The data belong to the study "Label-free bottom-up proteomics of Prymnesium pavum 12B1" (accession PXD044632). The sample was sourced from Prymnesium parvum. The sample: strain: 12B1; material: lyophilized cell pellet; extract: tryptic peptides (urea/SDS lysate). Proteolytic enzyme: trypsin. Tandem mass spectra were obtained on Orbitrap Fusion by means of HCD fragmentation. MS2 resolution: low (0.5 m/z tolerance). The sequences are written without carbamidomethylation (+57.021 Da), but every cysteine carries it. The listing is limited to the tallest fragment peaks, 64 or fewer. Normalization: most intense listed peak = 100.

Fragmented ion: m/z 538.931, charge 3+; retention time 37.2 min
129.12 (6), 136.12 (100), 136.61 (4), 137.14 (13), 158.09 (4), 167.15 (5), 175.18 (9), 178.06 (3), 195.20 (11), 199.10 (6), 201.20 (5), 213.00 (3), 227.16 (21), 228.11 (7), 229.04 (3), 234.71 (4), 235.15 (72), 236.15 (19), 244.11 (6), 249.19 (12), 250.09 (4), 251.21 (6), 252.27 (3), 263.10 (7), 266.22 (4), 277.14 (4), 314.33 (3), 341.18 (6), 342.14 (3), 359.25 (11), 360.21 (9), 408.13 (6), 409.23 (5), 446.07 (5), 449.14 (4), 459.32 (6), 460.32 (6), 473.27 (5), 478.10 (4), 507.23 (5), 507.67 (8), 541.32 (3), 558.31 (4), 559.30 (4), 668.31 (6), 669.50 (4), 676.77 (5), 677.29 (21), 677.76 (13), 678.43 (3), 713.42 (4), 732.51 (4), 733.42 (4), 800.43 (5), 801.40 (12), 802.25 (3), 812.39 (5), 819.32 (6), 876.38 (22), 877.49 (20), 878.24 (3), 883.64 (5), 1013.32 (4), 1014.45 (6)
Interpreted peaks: 175.18 y1 +R; 359.25 y3 +PS; 473.27 y4 +N; 732.51 y7 +GTT; 819.32 y8 +S; 876.38 y9 +G; 507.23 y10^2 +H; 263.10 b2 +YV; 677.76 b13^2; 158.09 y1-NH3; 244.11 y2-H2O; 341.18 y3-H2O; 801.40 y8-H2O; 235.15 a2; 136.12 Y immonium; 802.25 y8-H2O+i
Peptide candidates:
* YVPELHGSGTTNPSR (confident, 99%)
PTMs: none
Monoisotopic mass: 1613.7798 Da
Matched intensity: 48%
Bond coverage: 9 of 14
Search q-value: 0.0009
Source protein: PBP domain-containing protein (AB1Y20_002553, A0AB34J9D1)
Observed mass: 1613.771 Da
Order not shown by the fragments: Y1-V2, P3-L5, G9-T11